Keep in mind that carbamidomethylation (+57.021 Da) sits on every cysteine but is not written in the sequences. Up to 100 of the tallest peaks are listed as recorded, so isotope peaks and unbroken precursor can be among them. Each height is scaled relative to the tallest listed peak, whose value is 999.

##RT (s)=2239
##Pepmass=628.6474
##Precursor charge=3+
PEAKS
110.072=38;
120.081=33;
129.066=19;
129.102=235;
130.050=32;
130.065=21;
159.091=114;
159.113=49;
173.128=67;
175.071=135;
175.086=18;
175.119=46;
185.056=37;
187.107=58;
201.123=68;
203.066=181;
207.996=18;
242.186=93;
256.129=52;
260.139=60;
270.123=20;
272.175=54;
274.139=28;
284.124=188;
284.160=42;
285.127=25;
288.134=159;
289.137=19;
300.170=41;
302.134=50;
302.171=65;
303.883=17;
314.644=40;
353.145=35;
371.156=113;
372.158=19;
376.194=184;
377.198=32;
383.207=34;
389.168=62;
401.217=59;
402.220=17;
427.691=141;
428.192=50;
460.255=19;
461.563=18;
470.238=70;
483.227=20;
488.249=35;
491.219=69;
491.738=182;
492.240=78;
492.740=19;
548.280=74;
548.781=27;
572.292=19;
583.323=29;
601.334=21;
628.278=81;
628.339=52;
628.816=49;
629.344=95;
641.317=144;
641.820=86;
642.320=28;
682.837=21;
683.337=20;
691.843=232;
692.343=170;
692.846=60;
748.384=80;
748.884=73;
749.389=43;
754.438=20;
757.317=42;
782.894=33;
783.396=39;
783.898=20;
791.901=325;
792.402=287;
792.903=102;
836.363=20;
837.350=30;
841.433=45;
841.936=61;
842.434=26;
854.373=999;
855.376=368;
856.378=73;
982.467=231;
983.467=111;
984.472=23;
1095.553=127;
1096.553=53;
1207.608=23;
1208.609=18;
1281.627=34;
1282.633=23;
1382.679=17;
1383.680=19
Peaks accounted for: 110.072 = Imm-H, 159.091 = Imm-W, 159.113 = int. SV-CO, 173.128 = int. SL-CO, 175.071 = a(2), 175.119 = y(1), 185.056 = b(2)-H2O, 187.107 = int. SV, 201.123 = int. SL, 203.066 = b(2), 242.186 = int. LK, 260.139 = int. TW-CO, 270.123 = int. TW-H2O, 272.175 = int. WL-CO, 274.139 = a(3), 284.124 = b(3)-H2O, 284.160 = int. SLT-H2O, 285.127 = b(3)-H2O+i, 288.134 = int. TW, 289.137 = int. TW+i, 300.170 = int. WL, 302.134 = b(3), 302.171 = int. SLT, 314.644 = y(6)^2, 371.156 = b(4)-H2O, 372.158 = b(4)-H2O+i, 376.194 = y(4), 377.198 = y(4)+i, 383.207 = int. LTW-H2O, 389.168 = b(4), 401.217 = int. LTW, 402.220 = int. LTW+i, 427.691 = y(8)^2, 428.192 = y(8)^2+i, 483.227 = y(9)-NH3^2, 488.249 = int. SLTW, 491.219 = y(5), 491.738 = y(9)^2, 492.240 = y(9)^2+i, 492.740 = y(9)^2+2i, 548.280 = y(10)^2, 548.781 = y(10)^2+i, 641.317 = y(11)^2, 641.820 = y(11)^2+i, 642.320 = y(11)^2+2i, 682.837 = y(12)-H2O^2, 683.337 = y(12)-H2O^2+i, 691.843 = y(12)^2, 692.343 = y(12)^2+i, 692.846 = y(12)^2+2i, 748.384 = y(13)^2, 748.884 = y(13)^2+i, 749.389 = y(13)^2+2i, 757.317 = y(7), 782.894 = y(14)-H2O^2, 783.396 = y(14)-H2O^2+i, 783.898 = y(14)-H2O^2+2i, 791.901 = y(14)^2, 792.402 = y(14)^2+i, 792.903 = y(14)^2+2i, 836.363 = y(8)-H2O, 837.350 = y(8)-NH3, 841.433 = y(15)^2, 841.936 = y(15)^2+i, 842.434 = y(15)^2+2i, 854.373 = y(8), 855.376 = y(8)+i, 856.378 = y(8)+2i, 982.467 = y(9), 983.467 = y(9)+i, 984.472 = y(9)+2i, 1095.553 = y(10), 1096.553 = y(10)+i, 1281.627 = y(11), 1282.633 = y(11)+i, 1382.679 = y(12), 1383.680 = y(12)+i
Ranked matches:
* DSVSLTWLKPEHDGGSR (0.99)
Elemental formula: C81H126N24O28; Monoisotopic mass: 1882.9173 Da; Precursor mass error: +1.6 ppm; Explained intensity: 87%; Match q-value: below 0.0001; Observed mass: 1882.920 Da

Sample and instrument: Sample organism: Homo sapiens. The protease used was trypsin. Instrument: Q Exactive; fragmentation: HCD.